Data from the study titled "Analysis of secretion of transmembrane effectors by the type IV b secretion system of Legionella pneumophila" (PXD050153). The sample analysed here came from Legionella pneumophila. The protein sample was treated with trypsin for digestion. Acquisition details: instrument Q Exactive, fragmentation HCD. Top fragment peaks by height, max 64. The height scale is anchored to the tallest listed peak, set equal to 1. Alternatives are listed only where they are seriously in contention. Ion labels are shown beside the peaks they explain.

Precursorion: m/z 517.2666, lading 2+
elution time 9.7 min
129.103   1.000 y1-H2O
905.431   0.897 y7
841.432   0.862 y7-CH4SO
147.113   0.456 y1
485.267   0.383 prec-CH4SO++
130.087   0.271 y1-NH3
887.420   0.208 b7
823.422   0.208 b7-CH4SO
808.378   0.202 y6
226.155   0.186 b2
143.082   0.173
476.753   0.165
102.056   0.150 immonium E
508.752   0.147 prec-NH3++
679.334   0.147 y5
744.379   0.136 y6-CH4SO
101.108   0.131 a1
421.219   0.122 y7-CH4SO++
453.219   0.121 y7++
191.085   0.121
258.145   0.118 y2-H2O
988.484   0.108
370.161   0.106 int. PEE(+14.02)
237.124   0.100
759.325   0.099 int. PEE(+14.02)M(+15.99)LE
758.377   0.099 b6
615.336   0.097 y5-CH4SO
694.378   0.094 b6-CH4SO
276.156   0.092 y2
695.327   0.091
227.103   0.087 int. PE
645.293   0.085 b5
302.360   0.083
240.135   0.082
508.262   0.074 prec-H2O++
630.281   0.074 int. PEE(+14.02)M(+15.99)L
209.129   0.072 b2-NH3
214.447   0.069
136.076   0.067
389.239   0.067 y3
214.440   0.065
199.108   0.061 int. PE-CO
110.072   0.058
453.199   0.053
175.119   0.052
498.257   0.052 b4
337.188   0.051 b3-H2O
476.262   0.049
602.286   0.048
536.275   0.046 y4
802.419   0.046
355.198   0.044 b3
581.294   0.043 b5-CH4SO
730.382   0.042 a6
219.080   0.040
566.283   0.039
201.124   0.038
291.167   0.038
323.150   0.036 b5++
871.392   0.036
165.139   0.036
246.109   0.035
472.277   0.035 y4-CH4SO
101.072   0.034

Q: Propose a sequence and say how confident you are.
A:
* KPEE(+14.02)M(+15.99)LEK (confidence 90%)